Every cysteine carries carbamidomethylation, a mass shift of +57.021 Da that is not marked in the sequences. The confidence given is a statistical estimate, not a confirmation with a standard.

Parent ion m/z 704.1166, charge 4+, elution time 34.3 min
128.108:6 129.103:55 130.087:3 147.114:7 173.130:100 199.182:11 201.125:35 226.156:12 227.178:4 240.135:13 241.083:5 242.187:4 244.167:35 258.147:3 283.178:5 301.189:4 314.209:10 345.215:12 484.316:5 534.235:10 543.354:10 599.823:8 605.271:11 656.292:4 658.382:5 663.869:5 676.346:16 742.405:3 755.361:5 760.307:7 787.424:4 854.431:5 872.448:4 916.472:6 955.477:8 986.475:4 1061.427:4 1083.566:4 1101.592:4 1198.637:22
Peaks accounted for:
* 147.114 = y1+
* 244.167 = y2+
* 345.215 = y3+
* 543.354 = y5+
* 658.382 = y6+
* 787.424 = y7+
* 916.472 = y8+
* 1101.592 = y10+
* 1198.637 = y11+
* 599.823 = y11++
* 663.869 = y12++
* 201.125 = b2+
* 314.209 = b3+
* 676.346 = b18+++
* 129.103 = y1-H2O+
* 130.087 = y1-NH3+
* 226.156 = y2-H2O+
* 1083.566 = y10-H2O+
* 173.130 = a2+
* 199.182 = int(II-CO)
* 227.178 = int(II)
* 240.135 = int(KE-H2O)
* 242.187 = int(IK)
* 258.147 = int(KE)
* 283.178 = int(KPG)
* 484.316 = int(IIKE)
* 656.292 = int(PGKEED)
Assignment: TVIIKEEEEDTAEKPGKEEDVVTPK, high
Chemical formula: C121H201N29O47
Theoretical neutral mass: 2812.4230 Da
Mass error: +5.1 ppm
Matched intensity: 84%
Bonds covered: 12 of 24
Neutral mass: 2812.437 Da
Order not fixed by the main ion series: T1-V2, I4-E13, G16-K17

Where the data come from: The sample was sourced from Homo sapiens. Proteins were subjected to digestion with trypsin. Dissociation method: HCD.